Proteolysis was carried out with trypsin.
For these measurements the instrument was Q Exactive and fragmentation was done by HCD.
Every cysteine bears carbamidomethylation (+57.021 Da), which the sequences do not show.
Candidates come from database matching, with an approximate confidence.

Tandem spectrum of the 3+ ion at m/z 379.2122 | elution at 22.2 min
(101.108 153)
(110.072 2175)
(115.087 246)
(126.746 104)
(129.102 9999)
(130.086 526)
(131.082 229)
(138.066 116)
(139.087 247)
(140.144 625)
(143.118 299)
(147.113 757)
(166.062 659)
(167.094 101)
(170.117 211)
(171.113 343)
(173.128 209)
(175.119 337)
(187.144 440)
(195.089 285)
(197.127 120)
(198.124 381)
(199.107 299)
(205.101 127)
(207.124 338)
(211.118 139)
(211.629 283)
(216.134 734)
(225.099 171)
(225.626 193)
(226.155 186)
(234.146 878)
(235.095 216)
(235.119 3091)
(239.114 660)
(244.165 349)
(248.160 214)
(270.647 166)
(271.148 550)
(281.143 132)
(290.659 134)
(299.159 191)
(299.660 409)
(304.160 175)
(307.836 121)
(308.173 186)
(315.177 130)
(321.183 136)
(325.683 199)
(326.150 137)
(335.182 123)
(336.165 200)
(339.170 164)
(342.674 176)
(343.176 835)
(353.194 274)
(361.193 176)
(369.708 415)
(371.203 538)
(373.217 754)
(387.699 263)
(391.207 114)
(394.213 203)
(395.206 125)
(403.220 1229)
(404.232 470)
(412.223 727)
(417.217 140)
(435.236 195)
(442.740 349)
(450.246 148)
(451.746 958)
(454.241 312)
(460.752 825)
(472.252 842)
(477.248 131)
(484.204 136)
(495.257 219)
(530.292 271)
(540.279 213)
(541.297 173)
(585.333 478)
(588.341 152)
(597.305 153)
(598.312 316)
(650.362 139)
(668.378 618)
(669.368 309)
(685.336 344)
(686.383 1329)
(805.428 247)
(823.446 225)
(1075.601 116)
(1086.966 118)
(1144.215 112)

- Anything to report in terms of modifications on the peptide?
  None to report.

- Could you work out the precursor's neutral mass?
  Mass (neutral) 1134.615 Da, computed as (m/z − 1.00728) × 3.

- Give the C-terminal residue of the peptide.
  Residue: lysine (K).

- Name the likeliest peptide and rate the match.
  SKPHTITHSK
How sure: very high, 99%
Other candidates: none

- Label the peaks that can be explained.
    129.102 y1-H2O
  110.072 H immonium
  686.383 y6
  403.220 y7-H2O 2+
  451.746 b8 2+
  234.146 y2
  472.252 y4
  460.752 y8 2+
  147.113 y1
  216.134 b2
  412.223 y7 2+
  668.378 y6-H2O
  371.203 y3
  130.086 y1-NH3
  585.333 y5
  198.124 b2-H2O
  442.740 b8-H2O 2+
  454.241 y4-H2O
  199.107 b2-NH3
  353.194 y3-H2O
  805.428 y7-H2O
  823.446 y7
  495.257 b9 2+
  336.165 int(PHT)
  225.626 b4 2+
  101.108 K immonium
  450.246 b4
  335.182 y6-NH3 2+